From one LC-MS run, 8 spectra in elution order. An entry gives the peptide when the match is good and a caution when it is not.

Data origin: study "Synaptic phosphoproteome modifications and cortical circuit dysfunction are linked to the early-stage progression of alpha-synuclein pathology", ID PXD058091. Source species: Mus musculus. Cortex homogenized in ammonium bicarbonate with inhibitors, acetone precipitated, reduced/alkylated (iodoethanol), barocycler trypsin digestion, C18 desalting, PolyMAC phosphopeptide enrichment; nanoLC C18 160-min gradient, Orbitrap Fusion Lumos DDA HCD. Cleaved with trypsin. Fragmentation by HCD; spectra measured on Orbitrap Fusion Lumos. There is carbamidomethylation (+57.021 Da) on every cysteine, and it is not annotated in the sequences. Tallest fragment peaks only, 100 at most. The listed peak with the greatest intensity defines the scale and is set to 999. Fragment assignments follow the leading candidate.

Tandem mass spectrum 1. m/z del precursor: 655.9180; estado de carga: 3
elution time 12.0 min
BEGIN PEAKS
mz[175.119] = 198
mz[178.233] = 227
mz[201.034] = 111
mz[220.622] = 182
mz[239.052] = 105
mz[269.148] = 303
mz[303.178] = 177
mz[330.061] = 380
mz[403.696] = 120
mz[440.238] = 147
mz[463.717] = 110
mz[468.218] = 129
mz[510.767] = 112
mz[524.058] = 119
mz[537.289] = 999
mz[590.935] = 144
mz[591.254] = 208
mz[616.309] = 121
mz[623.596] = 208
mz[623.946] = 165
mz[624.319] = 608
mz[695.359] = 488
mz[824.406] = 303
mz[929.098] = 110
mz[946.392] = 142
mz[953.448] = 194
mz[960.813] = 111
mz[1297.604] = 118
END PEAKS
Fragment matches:
  175.119 y1
  303.178 y2
  440.238 y3
  220.622 y3(2+)
  537.289 y4
  269.148 y4(2+)
  624.319 y5
  695.359 y6
  824.406 y7
  953.448 y8
  403.696 y7-18(2+)
  468.218 y8-18(2+)
Leading candidate: VSEHS(ph)S(ph)PEEEASPHQR [55%] or VS(ph)EHSS(ph)PEEEASPHQR [30%] or VS(ph)EHS(ph)SPEEEASPHQR [10%]

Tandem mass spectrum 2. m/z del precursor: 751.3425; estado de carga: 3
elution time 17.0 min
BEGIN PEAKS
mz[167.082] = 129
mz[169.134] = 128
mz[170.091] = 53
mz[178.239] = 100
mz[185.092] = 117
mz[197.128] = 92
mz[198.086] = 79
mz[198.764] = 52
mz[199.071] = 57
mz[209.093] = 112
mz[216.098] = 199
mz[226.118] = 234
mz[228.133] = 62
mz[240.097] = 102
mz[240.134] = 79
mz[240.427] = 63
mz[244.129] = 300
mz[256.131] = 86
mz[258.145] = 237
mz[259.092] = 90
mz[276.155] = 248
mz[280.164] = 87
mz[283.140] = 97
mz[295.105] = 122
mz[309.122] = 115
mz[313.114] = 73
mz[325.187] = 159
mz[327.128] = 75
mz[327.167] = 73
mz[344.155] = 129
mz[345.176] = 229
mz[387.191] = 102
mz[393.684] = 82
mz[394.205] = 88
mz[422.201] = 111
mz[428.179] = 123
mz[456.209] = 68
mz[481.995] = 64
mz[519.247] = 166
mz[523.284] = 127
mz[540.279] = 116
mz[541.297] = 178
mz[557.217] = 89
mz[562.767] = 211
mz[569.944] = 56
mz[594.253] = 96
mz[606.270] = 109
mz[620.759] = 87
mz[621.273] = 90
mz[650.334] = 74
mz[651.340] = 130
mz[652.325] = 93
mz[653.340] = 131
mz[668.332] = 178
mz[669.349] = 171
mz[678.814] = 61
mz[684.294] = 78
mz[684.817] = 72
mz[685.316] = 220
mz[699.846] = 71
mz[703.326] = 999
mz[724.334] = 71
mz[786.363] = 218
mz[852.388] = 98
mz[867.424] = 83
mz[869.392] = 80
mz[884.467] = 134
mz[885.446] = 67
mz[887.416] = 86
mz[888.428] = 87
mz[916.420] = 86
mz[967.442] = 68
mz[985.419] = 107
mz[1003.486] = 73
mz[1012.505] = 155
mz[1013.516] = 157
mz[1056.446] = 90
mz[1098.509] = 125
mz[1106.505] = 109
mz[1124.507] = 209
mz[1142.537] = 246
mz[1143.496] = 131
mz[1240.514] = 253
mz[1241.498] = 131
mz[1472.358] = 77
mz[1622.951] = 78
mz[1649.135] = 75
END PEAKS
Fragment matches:
  276.155 y2
  606.270 y6
  703.326 y7
  1240.514 y12
  620.759 y12(2+)
  244.129 b2
  345.176 b3
  541.297 b5
  669.349 b6
  1012.505 b9
  258.145 y2-18
  685.316 y7-18
  786.363 y8-98
  393.684 y8-98(2+)
  887.416 y9-98
  1142.537 y12-98
  226.118 b2-18
  327.167 b3-18
  523.284 b5-18
  651.340 b6-18
  652.325 b6-17
  867.424 b8-17
  167.082 internal-PS-18
  169.134 internal-PV-28
  185.092 internal-PS
  197.128 internal-PV
  198.086 internal-QS-18
  216.098 internal-QS
  228.133 internal-VQ
  256.131 internal-PSA
  325.187 internal-PVQ
  344.155 internal-QSQ
  428.179 internal-PSGAD
  540.279 internal-PVQSQ
  557.217 internal-PSGADE
  668.332 internal-PVQSQQ
  1013.516 b9 iso1
Leading candidate: DKTPVQSQQPSATT(ph)PSGADEK [98%]

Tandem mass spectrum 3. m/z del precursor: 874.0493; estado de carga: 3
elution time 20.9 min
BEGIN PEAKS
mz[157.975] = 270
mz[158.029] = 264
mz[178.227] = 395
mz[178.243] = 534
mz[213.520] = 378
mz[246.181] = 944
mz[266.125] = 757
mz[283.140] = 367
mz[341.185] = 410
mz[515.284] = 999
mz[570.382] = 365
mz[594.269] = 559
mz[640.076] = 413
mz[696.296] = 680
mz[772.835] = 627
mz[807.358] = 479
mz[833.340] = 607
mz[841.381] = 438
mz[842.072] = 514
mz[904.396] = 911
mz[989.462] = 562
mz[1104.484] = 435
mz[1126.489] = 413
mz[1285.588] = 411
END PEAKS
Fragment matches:
  246.181 y2
  515.284 y5
  266.125 b2
  696.296 b6
  904.396 b8
  1126.489 y11-98
  772.835 y14-18(2+)
  1104.484 y21-18(2+)
  841.381 prec-98(3+)
  283.140 internal-PGQ
Leading candidate: HQEETAHAPGQPLHCSTGS(ph)PGDVK [45%] or HQEETAHAPGQPLHCS(ph)TGSPGDVK [35%] or HQEETAHAPGQPLHCST(ph)GSPGDVK [10%]

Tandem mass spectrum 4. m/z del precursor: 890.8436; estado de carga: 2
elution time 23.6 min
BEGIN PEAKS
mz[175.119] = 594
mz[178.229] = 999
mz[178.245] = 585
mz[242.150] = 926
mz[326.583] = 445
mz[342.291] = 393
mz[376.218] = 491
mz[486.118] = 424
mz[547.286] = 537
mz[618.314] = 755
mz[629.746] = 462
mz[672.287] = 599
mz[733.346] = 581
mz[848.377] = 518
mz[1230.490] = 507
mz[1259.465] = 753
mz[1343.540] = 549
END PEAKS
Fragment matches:
  376.218 y4
  547.286 y6
  618.314 y7
  733.346 y8
  848.377 y9
  1259.465 y12
  242.150 b3
Leading candidate: AAVLS(ph)DS(ph)EDDAGNASAK [90%]

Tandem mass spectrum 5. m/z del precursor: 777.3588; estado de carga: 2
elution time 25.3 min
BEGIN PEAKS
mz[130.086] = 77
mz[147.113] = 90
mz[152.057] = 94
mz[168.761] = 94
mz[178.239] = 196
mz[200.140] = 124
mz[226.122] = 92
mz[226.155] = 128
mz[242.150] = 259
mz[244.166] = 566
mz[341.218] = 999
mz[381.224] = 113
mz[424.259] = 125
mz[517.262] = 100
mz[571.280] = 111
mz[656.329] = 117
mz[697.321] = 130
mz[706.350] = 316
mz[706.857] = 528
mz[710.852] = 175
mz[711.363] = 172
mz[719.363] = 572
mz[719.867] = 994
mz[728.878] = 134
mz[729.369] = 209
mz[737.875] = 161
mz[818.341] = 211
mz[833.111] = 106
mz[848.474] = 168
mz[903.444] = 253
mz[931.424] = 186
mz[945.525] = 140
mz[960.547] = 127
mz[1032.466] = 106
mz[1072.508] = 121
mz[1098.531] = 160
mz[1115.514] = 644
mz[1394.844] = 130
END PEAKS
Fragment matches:
  147.113 y1
  244.166 y2
  341.218 y3
  818.341 b7
  931.424 b8
  1032.466 b9
  130.086 y1-17
  226.155 y2-18
  424.259 y4-98
  1115.514 b10-98
Leading candidate: RQEMESGITT(ph)PPK [98%]

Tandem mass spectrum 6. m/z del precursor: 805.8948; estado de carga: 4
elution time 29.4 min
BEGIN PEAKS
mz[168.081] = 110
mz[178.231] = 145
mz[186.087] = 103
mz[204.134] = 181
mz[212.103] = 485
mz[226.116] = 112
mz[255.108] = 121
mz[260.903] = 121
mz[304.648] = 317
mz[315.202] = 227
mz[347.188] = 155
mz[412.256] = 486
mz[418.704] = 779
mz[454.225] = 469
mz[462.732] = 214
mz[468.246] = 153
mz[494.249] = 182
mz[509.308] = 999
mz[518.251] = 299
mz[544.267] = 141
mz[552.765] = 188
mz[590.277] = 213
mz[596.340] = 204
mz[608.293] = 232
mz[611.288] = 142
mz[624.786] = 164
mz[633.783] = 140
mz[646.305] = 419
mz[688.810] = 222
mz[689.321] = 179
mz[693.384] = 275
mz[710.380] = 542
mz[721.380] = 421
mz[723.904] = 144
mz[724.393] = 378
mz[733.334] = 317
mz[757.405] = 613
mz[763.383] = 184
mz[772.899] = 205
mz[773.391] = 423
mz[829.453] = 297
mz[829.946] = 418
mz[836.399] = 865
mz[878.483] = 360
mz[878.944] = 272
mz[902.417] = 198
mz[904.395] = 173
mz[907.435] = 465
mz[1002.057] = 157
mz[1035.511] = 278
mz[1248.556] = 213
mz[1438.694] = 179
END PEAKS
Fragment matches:
  315.202 y3
  412.256 y4
  509.308 y5
  596.340 y6
  772.899 y15(2+)
  494.249 b4
  608.293 b5
  304.648 b5(2+)
  721.380 b6
  836.399 b7
  418.704 b7(2+)
  907.435 b8
  454.225 b8(2+)
  1035.511 b9
  518.251 b9(2+)
  590.277 b11(2+)
  633.783 b12(2+)
  733.334 b14(2+)
  723.904 y15-98(2+)
  829.453 y17-98(2+)
  552.765 b10-18(2+)
  1248.556 b12-18
  624.786 b12-18(2+)
  688.810 b13-18(2+)
  689.321 b13-17(2+)
  693.384 a6
  186.087 internal-AN
  212.103 internal-PN
Leading candidate: REHANIDAQSGSQAPNPSTTIS(ph)PGKSPPPAK [60%] or REHANIDAQSGSQAPNPS(ph)TTISPGKSPPPAK [10%] or REHANIDAQSGSQAPNPSTT(ph)ISPGKSPPPAK [10%] or REHANIDAQSGSQAPNPST(ph)TISPGKSPPPAK [5%]

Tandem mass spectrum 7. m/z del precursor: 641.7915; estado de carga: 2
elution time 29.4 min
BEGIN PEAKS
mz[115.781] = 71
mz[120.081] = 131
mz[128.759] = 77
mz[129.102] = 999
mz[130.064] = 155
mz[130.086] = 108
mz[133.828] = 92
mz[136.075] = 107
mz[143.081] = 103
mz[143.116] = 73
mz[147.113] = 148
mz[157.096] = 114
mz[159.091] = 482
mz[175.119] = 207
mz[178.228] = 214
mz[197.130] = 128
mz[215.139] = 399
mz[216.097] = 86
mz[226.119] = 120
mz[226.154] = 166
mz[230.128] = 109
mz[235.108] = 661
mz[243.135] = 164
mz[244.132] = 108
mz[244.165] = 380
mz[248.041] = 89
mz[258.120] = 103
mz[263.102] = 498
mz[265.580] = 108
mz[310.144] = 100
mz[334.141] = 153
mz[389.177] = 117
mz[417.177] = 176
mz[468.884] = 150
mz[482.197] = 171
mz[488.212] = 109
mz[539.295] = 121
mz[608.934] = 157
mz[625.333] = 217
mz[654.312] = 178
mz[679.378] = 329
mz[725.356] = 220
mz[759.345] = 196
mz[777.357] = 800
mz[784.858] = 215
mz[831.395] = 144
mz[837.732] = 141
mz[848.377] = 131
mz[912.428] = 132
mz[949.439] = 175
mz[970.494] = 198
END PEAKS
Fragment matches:
  147.113 y1
  482.197 y4
  777.357 y7
  389.177 y7(2+)
  848.377 y8
  949.439 y9
  263.102 b2
  334.141 b3
  129.102 y1-18
  130.086 y1-17
  679.378 y7-98
  759.345 y7-18
  417.177 b4-18
  488.212 b5-18
  235.108 a2
  120.081 imm F
Leading candidate: DFATAPPTS(ph)PAK [85%] or DFATAPPT(ph)SPAK [5%] or DFATAPPTS(ph)APK [5%]

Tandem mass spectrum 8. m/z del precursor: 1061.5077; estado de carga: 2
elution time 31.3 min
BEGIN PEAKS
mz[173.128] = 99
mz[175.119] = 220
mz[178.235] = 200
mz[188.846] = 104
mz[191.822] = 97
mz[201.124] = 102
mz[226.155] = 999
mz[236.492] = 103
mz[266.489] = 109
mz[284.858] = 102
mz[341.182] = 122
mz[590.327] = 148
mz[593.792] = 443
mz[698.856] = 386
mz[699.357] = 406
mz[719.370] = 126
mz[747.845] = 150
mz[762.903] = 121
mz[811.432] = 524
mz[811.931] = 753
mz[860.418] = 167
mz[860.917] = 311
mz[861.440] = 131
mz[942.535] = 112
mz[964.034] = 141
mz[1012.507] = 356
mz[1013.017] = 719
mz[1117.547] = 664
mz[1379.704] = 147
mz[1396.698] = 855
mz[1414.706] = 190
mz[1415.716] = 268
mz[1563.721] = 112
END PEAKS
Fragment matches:
  175.119 y1
  590.327 y5
  719.370 y6
  1117.547 y10
  747.845 y13(2+)
  860.418 y15(2+)
  201.124 b2
  593.792 y11-98(2+)
  1396.698 y13-98
  698.856 y13-98(2+)
  762.903 y14-98(2+)
  811.432 y15-98(2+)
  173.128 a2
  226.155 internal-PK
  341.182 internal-DPK
  699.357 y13-98(2+) iso1
  811.931 y15-98(2+) iso1
  860.917 y15(2+) iso1
Leading candidate: SLSDPKPLS(ph)PTAEESAKER [99%]